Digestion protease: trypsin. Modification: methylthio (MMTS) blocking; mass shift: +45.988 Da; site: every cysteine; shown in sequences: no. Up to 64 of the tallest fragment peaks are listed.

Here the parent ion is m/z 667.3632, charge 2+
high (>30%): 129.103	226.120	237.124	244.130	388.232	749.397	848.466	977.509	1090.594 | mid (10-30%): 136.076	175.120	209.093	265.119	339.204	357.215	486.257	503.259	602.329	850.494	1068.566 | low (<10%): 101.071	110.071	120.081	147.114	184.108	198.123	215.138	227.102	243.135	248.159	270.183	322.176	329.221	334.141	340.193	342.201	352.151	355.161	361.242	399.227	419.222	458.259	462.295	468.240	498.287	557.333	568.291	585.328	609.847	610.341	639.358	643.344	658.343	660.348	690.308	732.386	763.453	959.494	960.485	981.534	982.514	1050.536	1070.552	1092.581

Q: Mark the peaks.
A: 175.120 -> y1+ +R | 388.232 -> y4+ +GGV | 503.259 -> y5+ +D | 602.329 -> y6+ +V | 749.397 -> y7+ +F | 848.466 -> y8+ +V | 977.509 -> y9+ +E | 1090.594 -> y10+ +L | 609.847 -> y11++ +K | 244.130 -> b2+ +DK | 357.215 -> b3+ +L | 486.257 -> b4+ +E | 585.328 -> b5+ +V | 959.494 -> y9-H2O+ | 960.485 -> y9-NH3+ | 226.120 -> b2-H2O+ | 227.102 -> b2-NH3+ | 339.204 -> b3-H2O+ | 329.221 -> a3+ | 557.333 -> a5+ | 215.138 -> internal LE-CO | 243.135 -> internal LE | 342.201 -> internal LEV | 120.081 -> immonium F

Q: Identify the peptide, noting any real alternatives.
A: DKLEVFVDGGVR, fairly confident

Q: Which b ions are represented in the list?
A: b2, b3, b4 and b5.